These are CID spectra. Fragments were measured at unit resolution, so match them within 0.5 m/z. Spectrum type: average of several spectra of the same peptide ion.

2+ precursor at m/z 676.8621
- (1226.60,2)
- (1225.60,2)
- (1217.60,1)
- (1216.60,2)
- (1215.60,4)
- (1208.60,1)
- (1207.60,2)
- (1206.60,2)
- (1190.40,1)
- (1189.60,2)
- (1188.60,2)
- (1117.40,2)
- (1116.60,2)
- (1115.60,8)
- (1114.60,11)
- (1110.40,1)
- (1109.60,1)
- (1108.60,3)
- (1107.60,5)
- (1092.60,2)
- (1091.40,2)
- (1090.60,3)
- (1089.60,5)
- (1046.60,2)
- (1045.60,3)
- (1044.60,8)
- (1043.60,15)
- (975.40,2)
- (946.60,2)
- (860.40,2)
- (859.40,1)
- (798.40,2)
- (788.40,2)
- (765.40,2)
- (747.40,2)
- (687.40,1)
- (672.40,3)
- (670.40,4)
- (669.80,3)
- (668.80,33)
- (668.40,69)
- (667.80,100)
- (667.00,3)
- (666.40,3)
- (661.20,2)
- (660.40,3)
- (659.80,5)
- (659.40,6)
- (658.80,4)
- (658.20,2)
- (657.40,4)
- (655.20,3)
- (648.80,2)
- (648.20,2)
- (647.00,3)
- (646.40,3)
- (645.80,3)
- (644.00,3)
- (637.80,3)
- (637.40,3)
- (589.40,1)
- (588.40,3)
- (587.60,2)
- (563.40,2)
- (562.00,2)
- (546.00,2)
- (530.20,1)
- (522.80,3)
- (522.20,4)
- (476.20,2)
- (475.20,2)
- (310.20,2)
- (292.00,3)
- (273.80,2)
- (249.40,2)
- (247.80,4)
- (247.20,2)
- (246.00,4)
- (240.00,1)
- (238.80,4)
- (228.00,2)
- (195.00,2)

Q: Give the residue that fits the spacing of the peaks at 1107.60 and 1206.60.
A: The match is valine (V): gap 99.00, residue mass 99.07.

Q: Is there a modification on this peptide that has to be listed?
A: No, none.

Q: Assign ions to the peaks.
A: {"667.80": "precursor-H2O++", "1043.60": "y10", "1114.60": "y11", "1044.60": "y10 M+1", "1115.60": "y11 M+1", "1107.60": "b11", "1089.60": "b11-H2O", "670.40": "y6-NH3", "246.00": "y2", "1215.60": "y12", "1108.60": "b11 M+1", "588.40": "y5", "666.40": "b7", "292.00": "b3-H2O", "1206.60": "b12", "1188.60": "b12-H2O", "765.40": "b8", "475.20": "y4", "1216.60": "y12 M+1", "946.60": "y9", "788.40": "y7", "1207.60": "b12 M+1", "589.40": "y5 M+1"}

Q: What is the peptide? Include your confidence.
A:
- HTAPSATVLNDVK, probability 99%

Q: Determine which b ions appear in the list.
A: b7, b8, b11 and b12.